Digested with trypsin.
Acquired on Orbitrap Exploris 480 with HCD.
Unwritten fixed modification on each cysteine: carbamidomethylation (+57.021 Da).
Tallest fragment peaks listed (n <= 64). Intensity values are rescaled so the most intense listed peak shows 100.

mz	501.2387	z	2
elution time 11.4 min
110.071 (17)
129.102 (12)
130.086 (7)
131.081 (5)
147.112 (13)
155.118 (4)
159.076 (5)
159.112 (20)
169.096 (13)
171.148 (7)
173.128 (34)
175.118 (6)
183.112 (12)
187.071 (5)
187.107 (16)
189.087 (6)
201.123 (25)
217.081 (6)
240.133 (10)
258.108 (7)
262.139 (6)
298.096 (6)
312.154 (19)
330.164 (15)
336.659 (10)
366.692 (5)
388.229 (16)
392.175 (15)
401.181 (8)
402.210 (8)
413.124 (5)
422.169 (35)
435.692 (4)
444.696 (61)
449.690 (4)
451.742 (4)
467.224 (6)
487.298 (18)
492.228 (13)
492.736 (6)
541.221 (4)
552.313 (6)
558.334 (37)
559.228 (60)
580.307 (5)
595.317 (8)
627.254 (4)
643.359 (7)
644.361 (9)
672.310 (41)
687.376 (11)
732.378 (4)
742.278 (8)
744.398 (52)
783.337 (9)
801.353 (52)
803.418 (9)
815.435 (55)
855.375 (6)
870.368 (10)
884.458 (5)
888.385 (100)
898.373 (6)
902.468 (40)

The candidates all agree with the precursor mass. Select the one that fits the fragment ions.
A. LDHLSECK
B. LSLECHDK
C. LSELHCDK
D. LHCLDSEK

C fits best. Matched fragment ions of the b and y series: 5 for A, 9 for B, 13 for C and 4 for D.

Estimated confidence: almost certain, 99%
Peak assignments: [(888.385, "y7"), (444.696, "y7²⁺"), (559.228, "y4"), (801.353, "y6"), (672.310, "y5"), (422.169, "y3"), (173.128, "a2"), (201.123, "b2"), (312.154, "b3-H2O"), (110.071, "H immonium"), (392.175, "y6-H2O²⁺"), (330.164, "b3"), (147.112, "y1"), (492.228, "p-H2O²⁺"), (183.112, "b2-H2O"), (129.102, "y1-H2O"), (870.368, "y7-H2O"), (336.659, "y5²⁺"), (783.337, "y6-H2O"), (401.181, "y6²⁺"), (130.086, "y1-NH3"), (298.096, "int HC"), (217.081, "int SE"), (467.224, "int SELH"), (552.313, "a5"), (262.139, "y2"), (189.087, "int SE-CO"), (580.307, "b5"), (413.124, "int HCD"), (435.692, "y7-H2O²⁺"), (541.221, "y4-H2O")]
Further peaks fit a co-eluting peptide: VSAGEAVVNR (2+, m/z 501.27): y1 175.118, b2 187.107, y3 388.229, y4 487.298, y5 558.334, y6 687.376, y7 744.398, y8 815.435, y9 902.468